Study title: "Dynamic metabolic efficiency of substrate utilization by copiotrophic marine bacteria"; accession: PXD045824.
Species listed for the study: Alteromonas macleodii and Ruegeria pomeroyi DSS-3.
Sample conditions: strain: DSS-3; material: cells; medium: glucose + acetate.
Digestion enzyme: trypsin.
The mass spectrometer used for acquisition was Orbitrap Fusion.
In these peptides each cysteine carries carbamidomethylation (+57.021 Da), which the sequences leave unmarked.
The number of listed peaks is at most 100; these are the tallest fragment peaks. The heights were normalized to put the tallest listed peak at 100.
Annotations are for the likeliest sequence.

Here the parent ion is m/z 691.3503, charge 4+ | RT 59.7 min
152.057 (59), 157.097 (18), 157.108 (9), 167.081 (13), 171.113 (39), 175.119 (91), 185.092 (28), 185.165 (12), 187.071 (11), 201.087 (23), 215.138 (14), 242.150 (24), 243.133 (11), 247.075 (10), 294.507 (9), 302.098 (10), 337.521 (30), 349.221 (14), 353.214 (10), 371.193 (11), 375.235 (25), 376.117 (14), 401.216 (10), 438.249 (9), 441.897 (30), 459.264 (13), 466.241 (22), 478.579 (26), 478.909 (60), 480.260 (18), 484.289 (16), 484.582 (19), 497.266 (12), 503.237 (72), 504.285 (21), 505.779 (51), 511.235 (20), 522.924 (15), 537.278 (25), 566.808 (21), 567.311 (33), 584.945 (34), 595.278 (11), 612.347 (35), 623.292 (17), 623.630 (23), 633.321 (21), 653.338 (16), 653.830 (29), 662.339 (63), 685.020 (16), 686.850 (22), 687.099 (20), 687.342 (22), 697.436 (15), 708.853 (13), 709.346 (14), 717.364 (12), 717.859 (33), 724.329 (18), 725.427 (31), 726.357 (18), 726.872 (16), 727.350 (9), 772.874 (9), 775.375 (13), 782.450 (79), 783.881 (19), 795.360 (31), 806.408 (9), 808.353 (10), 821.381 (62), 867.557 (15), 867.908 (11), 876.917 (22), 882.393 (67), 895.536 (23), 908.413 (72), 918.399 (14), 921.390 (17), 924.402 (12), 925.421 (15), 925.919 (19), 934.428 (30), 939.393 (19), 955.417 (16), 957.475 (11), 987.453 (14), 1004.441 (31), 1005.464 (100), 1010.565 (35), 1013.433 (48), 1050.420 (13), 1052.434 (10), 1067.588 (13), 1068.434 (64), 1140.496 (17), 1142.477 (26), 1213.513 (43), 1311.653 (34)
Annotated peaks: 175.119 [y1], 401.216 [y3], 294.507 [y7^3], 337.521 [y8^3], 662.339 [y11^2], 441.897 [y11^3], 484.582 [y12^3], 783.881 [y13^2], 522.924 [y13^3], 584.945 [y15^3], 934.428 [y16^2], 623.292 [y16^3], 484.289 [b4], 612.347 [b5], 725.427 [b6], 782.450 [b7], 895.536 [b8], 1010.565 [b9], 505.779 [b9^2], 1067.588 [b10], 1311.653 [b12], 876.917 [b16^2], 157.108 [y1-18], 653.338 [y11-18^2], 653.830 [y11-17^2], 717.364 [y12-18^2], 717.859 [y12-17^2], 775.375 [y13-17^2], 925.421 [y16-18^2], 925.919 [y16-17^2], 497.266 [b9-17^2], 867.908 [b16-18^2], 185.165 [a2], 697.436 [a6], 686.850 [prec-18^4], 687.099 [prec-17^4], 302.098 [internal DGE], 623.630 [y16^3 isotope]
Top hit: VLRDQLGLDGEDQPTDERPARPER, near certain
Chemical formula: C114H188N38O42; Explained intensity: 38%; From protein: Pseudouridine synthase (SPO2984, Q5LP66); Species: Ruegeria pomeroyi; Order taken from the database: V1-D4, P14-D16, R18-R21, P22-E23